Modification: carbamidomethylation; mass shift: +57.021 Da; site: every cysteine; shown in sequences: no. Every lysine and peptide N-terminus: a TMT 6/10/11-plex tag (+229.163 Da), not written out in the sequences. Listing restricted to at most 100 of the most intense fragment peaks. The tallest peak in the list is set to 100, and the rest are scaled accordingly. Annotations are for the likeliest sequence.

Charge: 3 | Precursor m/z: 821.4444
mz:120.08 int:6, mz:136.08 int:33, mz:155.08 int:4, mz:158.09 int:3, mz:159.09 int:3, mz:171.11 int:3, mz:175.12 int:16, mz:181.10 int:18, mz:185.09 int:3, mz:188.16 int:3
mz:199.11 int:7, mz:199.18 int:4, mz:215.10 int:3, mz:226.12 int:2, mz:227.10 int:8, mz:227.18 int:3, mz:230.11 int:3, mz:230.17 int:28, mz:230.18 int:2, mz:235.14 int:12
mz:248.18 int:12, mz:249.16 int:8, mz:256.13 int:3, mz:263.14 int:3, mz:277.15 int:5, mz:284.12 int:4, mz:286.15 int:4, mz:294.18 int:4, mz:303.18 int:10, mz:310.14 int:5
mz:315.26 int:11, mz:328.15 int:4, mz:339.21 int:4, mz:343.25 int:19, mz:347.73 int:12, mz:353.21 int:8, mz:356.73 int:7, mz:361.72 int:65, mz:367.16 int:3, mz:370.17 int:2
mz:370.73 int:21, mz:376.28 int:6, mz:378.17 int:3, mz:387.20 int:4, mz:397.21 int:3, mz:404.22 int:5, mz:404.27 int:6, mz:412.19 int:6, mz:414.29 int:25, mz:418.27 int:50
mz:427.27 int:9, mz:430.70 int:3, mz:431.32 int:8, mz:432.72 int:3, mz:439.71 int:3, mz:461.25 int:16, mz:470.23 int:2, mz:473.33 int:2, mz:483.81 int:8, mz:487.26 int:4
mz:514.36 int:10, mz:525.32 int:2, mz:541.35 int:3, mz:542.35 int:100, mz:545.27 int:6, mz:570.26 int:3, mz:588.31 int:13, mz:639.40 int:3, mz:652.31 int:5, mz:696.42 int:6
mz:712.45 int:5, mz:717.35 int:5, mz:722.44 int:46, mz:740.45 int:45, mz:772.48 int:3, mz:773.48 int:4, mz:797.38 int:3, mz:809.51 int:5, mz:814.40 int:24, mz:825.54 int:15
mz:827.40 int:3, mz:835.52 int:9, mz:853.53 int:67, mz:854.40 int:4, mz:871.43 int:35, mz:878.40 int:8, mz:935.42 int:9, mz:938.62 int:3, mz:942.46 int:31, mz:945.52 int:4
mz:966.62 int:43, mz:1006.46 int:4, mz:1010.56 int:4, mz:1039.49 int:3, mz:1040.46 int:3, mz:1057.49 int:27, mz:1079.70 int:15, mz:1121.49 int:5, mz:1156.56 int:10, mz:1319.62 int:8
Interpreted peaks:
Imm-Y 136.08
int GP 155.08
y1-NH3 158.09
int PT-CO 171.11
y1 175.12
int PT-H2O 181.10
int PT 199.11
int LL-CO 199.18
int VD 215.10
int QP 226.12
int PE 227.10
int LL 227.18
int TQ 230.11
tag ion 230.17
int YV-CO 235.14
int LY-CO 249.16
int YV 263.14
int LY 277.15
int GPE 284.12
y2-NH3 286.15
y2 303.18
int PET-H2O 310.14
a1 315.26
int PET 328.15
b1 343.25
int YVD 378.17
y3-NH3 387.20
y3 404.22
b2 414.29
y7-H2O^2+ 430.70
y7^2+ 439.71
y4-CH4SO 487.26
a3 514.36
b3-NH3 525.32
b3 542.35
y5-CH4SO 588.31
b4 639.40
y5 652.31
a5 712.45
y6-CH4SO 717.35
b5-H2O 722.44
b5 740.45
y7-CH4SO 814.40
a6 825.54
b6-H2O 835.52
b6 853.53
y8-CH4SO 871.43
y7 878.40
y8 935.42
a7 938.62
y9-CH4SO 942.46
b7 966.62
y9 1006.46
y10-CH4SO 1057.49
b8 1079.70
y10 1121.49
y11-CH4SO 1156.56
y12-CH4SO 1319.62
Interpretation: IAQPTLLLYVDAGPETM(ox)TQR
Match confidence: 0.99
Lower-ranked matches: -
Precursor mass error: +1.0 ppm
Intensity explained: 71%
Bond coverage: 16 of 19
Neutral mass: 2461.311 Da

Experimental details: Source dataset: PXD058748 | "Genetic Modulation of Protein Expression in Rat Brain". Species: Rattus norvegicus. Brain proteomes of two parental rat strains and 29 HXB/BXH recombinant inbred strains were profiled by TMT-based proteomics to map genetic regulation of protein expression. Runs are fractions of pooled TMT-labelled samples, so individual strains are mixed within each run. Sample conditions: material: whole brain. The proteins had been digested by trypsin. Tandem mass spectra were obtained on Orbitrap Fusion by means of HCD fragmentation.